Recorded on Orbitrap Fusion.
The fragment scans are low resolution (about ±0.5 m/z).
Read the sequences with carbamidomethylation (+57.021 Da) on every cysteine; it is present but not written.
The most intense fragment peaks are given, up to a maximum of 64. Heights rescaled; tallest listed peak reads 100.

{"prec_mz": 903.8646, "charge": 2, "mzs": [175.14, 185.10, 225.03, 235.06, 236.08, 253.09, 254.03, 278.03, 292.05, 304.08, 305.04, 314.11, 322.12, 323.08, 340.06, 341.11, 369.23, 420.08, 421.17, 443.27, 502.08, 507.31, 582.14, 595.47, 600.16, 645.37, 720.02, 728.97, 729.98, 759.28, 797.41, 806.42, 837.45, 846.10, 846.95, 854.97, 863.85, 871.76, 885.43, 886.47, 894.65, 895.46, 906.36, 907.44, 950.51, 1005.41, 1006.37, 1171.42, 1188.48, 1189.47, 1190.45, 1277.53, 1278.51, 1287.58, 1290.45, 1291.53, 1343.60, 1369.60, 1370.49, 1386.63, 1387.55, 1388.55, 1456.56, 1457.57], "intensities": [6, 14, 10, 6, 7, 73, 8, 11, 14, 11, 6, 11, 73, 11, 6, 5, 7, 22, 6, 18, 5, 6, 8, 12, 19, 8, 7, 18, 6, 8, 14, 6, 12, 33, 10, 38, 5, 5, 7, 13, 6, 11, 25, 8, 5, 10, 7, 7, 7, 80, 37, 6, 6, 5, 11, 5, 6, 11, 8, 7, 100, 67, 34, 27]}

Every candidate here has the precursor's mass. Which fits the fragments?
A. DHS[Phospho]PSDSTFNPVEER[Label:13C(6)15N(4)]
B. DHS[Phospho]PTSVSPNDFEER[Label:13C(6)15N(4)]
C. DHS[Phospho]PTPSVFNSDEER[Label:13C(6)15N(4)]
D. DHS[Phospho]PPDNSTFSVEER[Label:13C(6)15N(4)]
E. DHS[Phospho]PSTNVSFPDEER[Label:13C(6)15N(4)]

Option C: DHS[Phospho]PTPSVFNSDEER[Label:13C(6)15N(4)].

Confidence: very high
Peak labels: y12 (1387.55), y10 (1189.47), b3-H3PO4 (322.12), b2 (253.09), y12 13C (1388.55), precursor-H3PO4++ (854.97), y10 13C (1190.45), y13-H3PO4 (1456.56), y14++ (846.10), y13-H3PO4 13C (1457.57), y7 (906.36), b3 (420.08), b5-H2O (600.16), y3 (443.27), y13-H3PO4++ (728.97), y14-H3PO4++ (797.41), y1 (185.10), y10++ (595.47), y14-H2O++ (837.45), y12-H2O (1369.60), y2 (314.11), y11 (1290.45), y8 (1005.41), a2 (225.03), y6 (759.28), y12-H2O 13C (1370.49), y5 (645.37), y7 13C (907.44), y10-H2O (1171.42), b2-NH3 (236.08), y8 13C (1006.37), b2-H2O (235.06), b3 13C (421.17), y11 13C (1291.53), b9-H3PO4 (950.51)